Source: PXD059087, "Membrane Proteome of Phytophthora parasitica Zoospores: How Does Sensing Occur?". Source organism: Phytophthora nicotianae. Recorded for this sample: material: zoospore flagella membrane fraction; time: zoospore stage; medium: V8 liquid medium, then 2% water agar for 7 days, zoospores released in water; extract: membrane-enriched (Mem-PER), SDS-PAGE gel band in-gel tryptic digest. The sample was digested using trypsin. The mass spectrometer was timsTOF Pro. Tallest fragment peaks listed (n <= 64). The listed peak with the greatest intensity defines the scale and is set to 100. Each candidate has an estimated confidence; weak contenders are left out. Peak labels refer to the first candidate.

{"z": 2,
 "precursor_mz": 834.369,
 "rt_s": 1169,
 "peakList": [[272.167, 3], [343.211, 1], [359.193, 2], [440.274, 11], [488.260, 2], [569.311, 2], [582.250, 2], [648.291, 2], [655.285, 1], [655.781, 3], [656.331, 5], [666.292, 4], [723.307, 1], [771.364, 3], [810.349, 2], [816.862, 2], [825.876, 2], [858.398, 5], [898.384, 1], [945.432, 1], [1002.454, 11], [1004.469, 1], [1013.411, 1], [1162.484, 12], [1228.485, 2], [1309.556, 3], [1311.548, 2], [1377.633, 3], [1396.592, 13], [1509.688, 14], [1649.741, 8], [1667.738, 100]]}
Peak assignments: 272.17 y2 | 343.21 y3 | 569.31 y5 | 656.33 y6 | 771.36 y7 | 858.40 y8 | 945.43 y9 | 1002.45 y10 | 1162.48 y11 | 1309.56 y12 | 655.29 y12(2+) | 1509.69 y14 | 359.19 b4 | 666.29 b6 | 723.31 b7 | 810.35 b8 | 1228.49 b12 | 1396.59 b14 | 488.26 b5-H2O | 648.29 b6-H2O | 1667.74 precursor
Call: SALSFC[+57.0215]GSSDSEPAPR
Posterior probability: 99%
Other candidates: nothing close
Explained intensity: 84%; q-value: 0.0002; Precursor neutral mass: 1666.723 Da; Peptide ends: one end was not made by the enzyme; Stretches of unproven order: S1-A2, L3-S4, P15-R16